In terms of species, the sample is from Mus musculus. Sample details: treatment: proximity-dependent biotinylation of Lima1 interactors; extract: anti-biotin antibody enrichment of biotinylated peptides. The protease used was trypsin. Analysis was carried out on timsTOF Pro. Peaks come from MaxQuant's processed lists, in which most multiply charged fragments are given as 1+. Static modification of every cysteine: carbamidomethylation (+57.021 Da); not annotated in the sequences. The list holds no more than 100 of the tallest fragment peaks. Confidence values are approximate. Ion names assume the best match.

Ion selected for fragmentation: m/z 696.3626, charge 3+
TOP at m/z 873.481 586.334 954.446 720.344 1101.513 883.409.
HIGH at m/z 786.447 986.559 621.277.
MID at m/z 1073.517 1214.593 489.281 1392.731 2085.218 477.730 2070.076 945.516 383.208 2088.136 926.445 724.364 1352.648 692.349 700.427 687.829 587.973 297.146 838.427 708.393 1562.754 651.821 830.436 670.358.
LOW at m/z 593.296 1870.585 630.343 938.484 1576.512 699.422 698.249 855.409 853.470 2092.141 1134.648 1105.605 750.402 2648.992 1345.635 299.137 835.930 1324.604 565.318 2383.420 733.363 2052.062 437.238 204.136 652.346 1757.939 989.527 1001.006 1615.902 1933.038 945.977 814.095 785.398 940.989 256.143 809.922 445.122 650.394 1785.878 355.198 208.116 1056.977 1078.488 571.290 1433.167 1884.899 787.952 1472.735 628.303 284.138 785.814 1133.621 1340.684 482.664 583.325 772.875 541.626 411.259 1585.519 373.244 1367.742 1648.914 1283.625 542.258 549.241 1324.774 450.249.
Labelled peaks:
204.136 y2
489.281 y4
586.334 y5
699.422 y6
786.447 y7
873.481 y8
437.238 y8^2
986.559 y9
1133.621 y10
1367.742 y12
621.277 b4
720.344 b5
883.409 b6
954.446 b7
477.730 b7^2
1101.513 b8
1214.593 b9
542.258 b8-18^2
1283.625 b10-18
692.349 a5
855.409 a6
926.445 a7
1073.517 a8
256.143 internal-PW-28
284.138 internal-PW
383.208 internal-PWV
Candidate: RDWYVYAFLSSLPWVGK
Estimated confidence: firm, 99%
Mods: none; Theoretical neutral mass: 2086.0676 Da; Cleavages seen: 11 of 16; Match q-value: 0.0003; Protein match: Nuclear cap-binding protein subunit 1 (Ncbp1, Q3UYV9); Order not fixed by the main ion series: R1-Y4, W14-V15, G16-K17